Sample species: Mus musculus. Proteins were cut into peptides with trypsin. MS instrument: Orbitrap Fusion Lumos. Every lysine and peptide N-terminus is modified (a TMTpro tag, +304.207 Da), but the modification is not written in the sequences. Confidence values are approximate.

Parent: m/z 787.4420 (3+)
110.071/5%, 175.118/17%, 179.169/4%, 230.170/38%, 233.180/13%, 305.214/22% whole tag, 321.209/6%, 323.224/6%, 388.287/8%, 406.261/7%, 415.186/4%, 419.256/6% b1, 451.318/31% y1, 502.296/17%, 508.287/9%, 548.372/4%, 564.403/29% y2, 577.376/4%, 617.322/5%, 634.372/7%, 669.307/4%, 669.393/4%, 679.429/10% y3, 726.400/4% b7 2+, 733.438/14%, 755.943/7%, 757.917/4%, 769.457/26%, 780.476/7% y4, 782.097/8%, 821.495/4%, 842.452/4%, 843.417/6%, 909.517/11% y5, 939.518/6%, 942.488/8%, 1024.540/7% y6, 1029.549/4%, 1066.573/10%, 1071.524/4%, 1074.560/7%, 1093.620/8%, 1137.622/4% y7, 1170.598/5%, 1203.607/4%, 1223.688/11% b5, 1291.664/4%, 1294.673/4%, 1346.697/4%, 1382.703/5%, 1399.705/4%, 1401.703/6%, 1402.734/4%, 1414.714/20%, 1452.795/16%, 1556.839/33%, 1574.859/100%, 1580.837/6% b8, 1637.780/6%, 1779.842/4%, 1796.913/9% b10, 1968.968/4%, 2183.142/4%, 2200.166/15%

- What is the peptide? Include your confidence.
  NQKDEIN[Deamidated]ETDLK [high, 99%]

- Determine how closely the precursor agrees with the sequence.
  From the calculated m/z, 787.4424, an error of -0.5 ppm follows.

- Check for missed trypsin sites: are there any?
  The number of missed sites is 1: after K3.